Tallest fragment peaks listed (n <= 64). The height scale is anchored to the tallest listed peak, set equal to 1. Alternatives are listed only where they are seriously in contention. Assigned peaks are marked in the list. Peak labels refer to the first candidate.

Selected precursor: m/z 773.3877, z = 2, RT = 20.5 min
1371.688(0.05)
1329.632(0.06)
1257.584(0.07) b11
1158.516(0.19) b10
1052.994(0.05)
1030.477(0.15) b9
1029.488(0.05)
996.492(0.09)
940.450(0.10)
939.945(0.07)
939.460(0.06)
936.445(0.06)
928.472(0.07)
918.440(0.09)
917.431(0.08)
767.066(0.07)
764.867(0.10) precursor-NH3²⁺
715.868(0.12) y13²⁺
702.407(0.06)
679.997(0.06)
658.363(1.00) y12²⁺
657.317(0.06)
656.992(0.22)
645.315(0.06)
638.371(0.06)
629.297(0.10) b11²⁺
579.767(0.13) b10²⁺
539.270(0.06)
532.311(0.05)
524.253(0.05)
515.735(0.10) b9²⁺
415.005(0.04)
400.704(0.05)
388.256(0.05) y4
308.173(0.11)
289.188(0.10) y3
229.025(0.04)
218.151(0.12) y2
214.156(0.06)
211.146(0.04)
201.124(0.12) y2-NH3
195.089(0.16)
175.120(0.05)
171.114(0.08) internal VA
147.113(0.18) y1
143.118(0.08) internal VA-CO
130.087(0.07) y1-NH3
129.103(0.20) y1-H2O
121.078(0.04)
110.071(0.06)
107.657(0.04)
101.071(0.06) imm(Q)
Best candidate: DDPFREQAAQVAAK (prob. 99%)
Mods: none
Elemental formula: C66H104N20O23
Theoretical neutral mass: 1544.7583 Da
Share of listed intensity explained: 57%
Source protein: (Fe-S)-binding protein (C3Y92_12620, A0A4P6HLF2)
Order not fixed by the main ion series: P3-A9

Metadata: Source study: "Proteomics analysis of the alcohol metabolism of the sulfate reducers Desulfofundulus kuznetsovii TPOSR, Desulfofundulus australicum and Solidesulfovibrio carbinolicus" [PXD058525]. Sample details: material: cells; genotype: wild type; treatment: electron donor: methanol; dose: 20 mM; medium: sulfate basal medium with cobalt and vitamin B12; time: mid-exponential phase. The protease used was trypsin. MS/MS on Orbitrap Exploris 480, fragmentation by HCD.